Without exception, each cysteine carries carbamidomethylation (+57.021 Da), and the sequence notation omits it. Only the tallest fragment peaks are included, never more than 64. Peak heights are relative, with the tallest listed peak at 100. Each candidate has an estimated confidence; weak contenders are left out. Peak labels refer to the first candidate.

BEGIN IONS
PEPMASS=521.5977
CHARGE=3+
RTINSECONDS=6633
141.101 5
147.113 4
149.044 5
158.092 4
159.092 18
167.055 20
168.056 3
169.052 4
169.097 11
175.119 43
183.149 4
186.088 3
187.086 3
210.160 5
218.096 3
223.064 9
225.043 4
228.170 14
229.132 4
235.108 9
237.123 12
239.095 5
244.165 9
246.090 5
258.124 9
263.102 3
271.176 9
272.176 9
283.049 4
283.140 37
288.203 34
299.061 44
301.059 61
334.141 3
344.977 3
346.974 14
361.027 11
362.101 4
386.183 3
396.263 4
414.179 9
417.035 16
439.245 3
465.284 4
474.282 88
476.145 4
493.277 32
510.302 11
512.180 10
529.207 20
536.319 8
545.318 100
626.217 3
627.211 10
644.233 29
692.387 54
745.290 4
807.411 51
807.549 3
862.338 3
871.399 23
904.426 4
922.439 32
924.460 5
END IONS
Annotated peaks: 175.12 = y1; 288.20 = y2; 474.28 = y3; 545.32 = y4; 692.39 = y5; 807.41 = y6; 922.44 = y7; 228.17 = b2; 396.26 = b4; 510.30 = b5; 871.40 = b8; 158.09 = y1-NH3; 271.18 = y2-NH3; 229.13 = y3-NH3++; 904.43 = y7-H2O; 210.16 = b2-H2O; 493.28 = b5-NH3; 141.10 = int. PA-CO; 169.10 = int. PA; 186.09 = int. AN; 218.10 = int. NM-CO; 235.11 = int. DF-CO; 246.09 = int. NM; 258.12 = int. AW; 263.10 = int. DF; 283.14 = int. PAN; 334.14 = int. DFA; 362.10 = int. MDD; 414.18 = int. PANM; 476.15 = int. NMDD; 529.21 = int. PANMD; 644.23 = int. PANMDD; 159.09 = W immonium
Peptide call: KVPANMDDFAWLR, firm
Elemental formula: C71H107N19O19S; Matched intensity: 69%; Taxon: Bdellovibrio bacteriovorus; Neutral mass: 1561.771 Da; Residues the ladder does not order: K1-V2, P3-A4

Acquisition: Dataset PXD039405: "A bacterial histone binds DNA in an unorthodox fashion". The sample: organism: Bdellovibrio bacteriovorus; material: cells; extract: whole cell extract; method: Q Exactive, HCD, 120 min gradient. Peptides were generated by digestion with trypsin. Method used for fragmentation: HCD.